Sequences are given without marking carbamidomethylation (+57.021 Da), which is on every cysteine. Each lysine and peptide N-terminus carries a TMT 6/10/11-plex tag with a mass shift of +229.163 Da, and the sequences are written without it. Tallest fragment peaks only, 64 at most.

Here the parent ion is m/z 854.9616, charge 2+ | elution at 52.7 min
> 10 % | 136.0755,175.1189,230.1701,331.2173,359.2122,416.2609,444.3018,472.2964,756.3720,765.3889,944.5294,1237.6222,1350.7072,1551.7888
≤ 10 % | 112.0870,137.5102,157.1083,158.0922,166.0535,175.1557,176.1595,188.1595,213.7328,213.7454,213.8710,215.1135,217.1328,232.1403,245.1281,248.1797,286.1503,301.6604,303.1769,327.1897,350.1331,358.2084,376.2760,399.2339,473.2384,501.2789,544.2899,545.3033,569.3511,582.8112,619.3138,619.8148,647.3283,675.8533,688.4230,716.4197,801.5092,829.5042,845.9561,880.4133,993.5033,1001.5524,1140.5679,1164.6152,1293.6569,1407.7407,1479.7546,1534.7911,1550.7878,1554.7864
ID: EIPFLDGYELAGR
Estimated confidence: near certain
Mods: only the fixed ones
Chemical formula: C76[13C]4H122N17[15N]O23
Monoisotopic mass: 1707.9035 Da
Mass error: +3.0 ppm
Bond coverage: 12 of 12
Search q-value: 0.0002
Annotation: {"immonium R-NH3": 112.0870, "immonium Y": 136.0755, "y1-H2O": 157.1083, "y1-NH3": 158.0922, "y1": 175.1189, "y2-NH3": 215.1135, "internal PF-CO": 217.1328, "intact tag": 230.1701, "y2": 232.1403, "internal PF": 245.1281, "y3-NH3": 286.1503, "y3": 303.1769, "a1": 331.2173, "internal GYE": 350.1331, "b1": 359.2122, "y4-NH3": 399.2339, "y4": 416.2609, "a2": 444.3018, "b2": 472.2964, "internal PFLD": 473.2384, "y5": 545.3033, "b3": 569.3511, "y11^2+": 619.3138, "y11^2+ isotope": 619.8148, "y12^2+": 675.8533, "a4": 688.4230, "b4": 716.4197, "y7": 765.3889, "a5": 801.5092, "b5": 829.5042, "parent-H2O^2+": 845.9561, "y8": 880.4133, "b6": 944.5294, "y9": 993.5033, "b7": 1001.5524, "y10": 1140.5679, "b8": 1164.6152, "y11": 1237.6222, "b9": 1293.6569, "y12": 1350.7072, "b12": 1534.7911}

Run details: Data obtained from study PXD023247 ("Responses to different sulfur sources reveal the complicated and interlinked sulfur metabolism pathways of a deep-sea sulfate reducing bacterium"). In terms of species, the sample is from Oceanidesulfovibrio marinus. The sample: run type: fraction series; strain: CS1; material: cells. The digesting enzyme was trypsin. Run on Q Exactive Plus, fragmented with HCD.